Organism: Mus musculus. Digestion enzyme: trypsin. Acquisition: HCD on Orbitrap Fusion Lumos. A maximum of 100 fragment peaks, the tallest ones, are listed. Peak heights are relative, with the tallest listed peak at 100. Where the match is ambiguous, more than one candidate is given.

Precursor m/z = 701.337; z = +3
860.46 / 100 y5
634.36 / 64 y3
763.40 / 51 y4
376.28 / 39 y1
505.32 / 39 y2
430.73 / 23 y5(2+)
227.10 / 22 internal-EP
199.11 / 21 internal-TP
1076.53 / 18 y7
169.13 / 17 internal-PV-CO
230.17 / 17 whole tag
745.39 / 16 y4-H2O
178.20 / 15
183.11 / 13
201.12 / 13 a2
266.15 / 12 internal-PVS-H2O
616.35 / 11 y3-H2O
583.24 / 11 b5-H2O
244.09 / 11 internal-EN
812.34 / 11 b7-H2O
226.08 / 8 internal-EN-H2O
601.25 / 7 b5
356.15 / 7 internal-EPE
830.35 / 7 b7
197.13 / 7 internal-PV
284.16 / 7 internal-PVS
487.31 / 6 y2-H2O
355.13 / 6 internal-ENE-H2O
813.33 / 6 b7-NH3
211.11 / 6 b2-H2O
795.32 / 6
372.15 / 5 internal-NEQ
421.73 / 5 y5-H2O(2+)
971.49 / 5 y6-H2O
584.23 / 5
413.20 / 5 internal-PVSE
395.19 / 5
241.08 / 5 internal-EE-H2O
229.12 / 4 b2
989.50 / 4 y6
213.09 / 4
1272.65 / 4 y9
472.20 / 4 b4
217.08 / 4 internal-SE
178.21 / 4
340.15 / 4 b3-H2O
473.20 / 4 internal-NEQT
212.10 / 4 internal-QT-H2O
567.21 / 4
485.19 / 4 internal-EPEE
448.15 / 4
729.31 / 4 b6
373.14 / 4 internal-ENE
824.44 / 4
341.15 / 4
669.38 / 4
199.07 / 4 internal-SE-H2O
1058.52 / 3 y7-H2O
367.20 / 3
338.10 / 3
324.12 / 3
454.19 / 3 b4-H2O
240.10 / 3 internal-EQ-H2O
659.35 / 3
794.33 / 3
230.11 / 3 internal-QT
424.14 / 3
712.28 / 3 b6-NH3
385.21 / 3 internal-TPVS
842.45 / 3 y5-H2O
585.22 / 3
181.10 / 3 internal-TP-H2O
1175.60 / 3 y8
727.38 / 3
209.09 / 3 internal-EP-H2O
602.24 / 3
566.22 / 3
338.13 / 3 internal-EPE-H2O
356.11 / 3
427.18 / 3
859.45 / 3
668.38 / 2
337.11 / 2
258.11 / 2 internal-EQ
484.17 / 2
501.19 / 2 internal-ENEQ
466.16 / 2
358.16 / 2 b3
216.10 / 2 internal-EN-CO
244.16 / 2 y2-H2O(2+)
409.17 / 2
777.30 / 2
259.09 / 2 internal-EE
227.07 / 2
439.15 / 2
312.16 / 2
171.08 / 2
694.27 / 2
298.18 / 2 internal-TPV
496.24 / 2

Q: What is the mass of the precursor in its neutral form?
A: By the relation M = (m/z − 1.00728) × 3, M is 2100.989 Da.

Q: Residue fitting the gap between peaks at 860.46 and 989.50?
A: The difference is 129.04, which corresponds to glutamate (E), residue mass 129.04.

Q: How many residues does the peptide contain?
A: Number of residues: 16.

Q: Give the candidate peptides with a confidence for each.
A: EVENEQTPVSEPEEEK[+229.1629]
How sure: confident

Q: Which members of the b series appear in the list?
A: b2, b3, b4, b5, b6 and b7.

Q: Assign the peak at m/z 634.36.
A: The signal at m/z 634.36 corresponds to y3, namely the last 3 residues (EEK), charge 1+.

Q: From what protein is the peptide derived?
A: Band 4.1-like protein 2 (Epb41l2, O70318), residues 29 to 44.